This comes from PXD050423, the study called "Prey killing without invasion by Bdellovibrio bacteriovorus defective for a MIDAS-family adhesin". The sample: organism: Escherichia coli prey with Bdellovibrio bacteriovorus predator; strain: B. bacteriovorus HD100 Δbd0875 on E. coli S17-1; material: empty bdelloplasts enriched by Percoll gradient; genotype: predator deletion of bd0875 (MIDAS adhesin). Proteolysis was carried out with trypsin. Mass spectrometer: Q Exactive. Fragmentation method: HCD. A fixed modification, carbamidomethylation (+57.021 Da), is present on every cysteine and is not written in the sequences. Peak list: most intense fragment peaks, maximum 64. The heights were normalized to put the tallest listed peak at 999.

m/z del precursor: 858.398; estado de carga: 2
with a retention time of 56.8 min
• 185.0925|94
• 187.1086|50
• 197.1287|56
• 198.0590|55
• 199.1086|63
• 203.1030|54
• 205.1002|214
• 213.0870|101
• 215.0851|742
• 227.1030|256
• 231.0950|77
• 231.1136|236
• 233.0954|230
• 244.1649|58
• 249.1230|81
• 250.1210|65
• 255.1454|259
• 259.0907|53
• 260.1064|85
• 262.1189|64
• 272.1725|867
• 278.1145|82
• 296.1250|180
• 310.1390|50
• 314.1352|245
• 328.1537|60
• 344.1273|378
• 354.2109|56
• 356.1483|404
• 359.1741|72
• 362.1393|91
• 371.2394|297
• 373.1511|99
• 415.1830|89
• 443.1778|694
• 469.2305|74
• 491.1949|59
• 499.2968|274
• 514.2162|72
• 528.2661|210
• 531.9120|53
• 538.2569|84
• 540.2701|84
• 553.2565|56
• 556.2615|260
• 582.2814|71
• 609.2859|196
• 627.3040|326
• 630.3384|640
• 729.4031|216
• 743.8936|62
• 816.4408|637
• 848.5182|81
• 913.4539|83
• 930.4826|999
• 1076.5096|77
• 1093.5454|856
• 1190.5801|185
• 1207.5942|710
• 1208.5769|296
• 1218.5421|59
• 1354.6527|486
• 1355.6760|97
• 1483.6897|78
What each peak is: 272.1725 is y2 +PR, 371.2394 is y3 +V, 499.2968 is y4 +Q, 630.3384 is y5 +M, 729.4031 is y6 +V, 816.4408 is y7 +S, 930.4826 is y8 +N, 1093.5454 is y9 +Y, 1207.5942 is y10 +N, 1354.6527 is y11 +F, 1483.6897 is y12 +E, 233.0954 is b2 +MT, 362.1393 is b3 +E, 255.1454 is y2-NH3, 354.2109 is y3-NH3, 913.4539 is y8-NH3, 1076.5096 is y9-NH3, 1190.5801 is y10-NH3, 215.0851 is b2-H2O, 344.1273 is b3-H2O, 491.1949 is b4-H2O, 205.1002 is a2, 187.1086 is int SV, 197.1287 is int VP, 250.1210 is int NY-CO, 260.1064 is int MQ, 262.1189 is int FN, 278.1145 is int NY, 359.1741 is int VMQ
Possible identities:
  MTEFNYNSVMQVPR (almost certain, 99%)
Chemical formula: C74H114N20O23S2
Calculated monoisotopic mass: 1714.7807 Da
Matched intensity: 64%
Cleavages seen: 11 of 13
Specificity: one end was not made by the enzyme